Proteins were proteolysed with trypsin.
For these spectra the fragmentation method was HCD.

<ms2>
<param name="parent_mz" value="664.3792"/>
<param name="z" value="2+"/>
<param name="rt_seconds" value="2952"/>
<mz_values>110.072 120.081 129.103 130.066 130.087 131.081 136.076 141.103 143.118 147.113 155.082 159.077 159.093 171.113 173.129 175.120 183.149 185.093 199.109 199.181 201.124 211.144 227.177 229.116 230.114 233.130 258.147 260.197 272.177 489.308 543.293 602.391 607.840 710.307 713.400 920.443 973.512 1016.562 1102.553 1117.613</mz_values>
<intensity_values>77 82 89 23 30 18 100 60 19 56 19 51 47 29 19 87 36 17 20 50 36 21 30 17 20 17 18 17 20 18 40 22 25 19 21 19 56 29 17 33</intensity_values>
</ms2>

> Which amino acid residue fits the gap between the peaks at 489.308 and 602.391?
Spacing 113.083 -> leucine or isoleucine (L/I), residue mass 113.084.

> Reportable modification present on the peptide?
Nope.

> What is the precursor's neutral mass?
The value is 1326.744 Da, the product of (m/z − 1.00728) and 2.

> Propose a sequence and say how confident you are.
1. LPTDDAILTQLK, 99%

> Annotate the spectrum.
y1-18 at 129.10 | y1-17 at 130.09 | y1 at 147.11 | a2 at 183.15 | b2 at 211.14 | y2 at 260.20 | y4 at 489.31 | y5 at 602.39 | y11^2 at 607.84 | y9 at 1016.56 | y10 at 1117.61

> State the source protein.
Translation initiation factor 5A C-terminal domain-containing protein (A0A3B6C5L4), residues 158 to 169 (not unique: other genes encoding it, 2).

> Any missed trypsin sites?
Missed sites: 0.

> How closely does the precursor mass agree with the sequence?
theoretical_mz=664.3770; error=+3.3 ppm.

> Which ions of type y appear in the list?
y1, y2, y4, y5, y9, y10 and y11.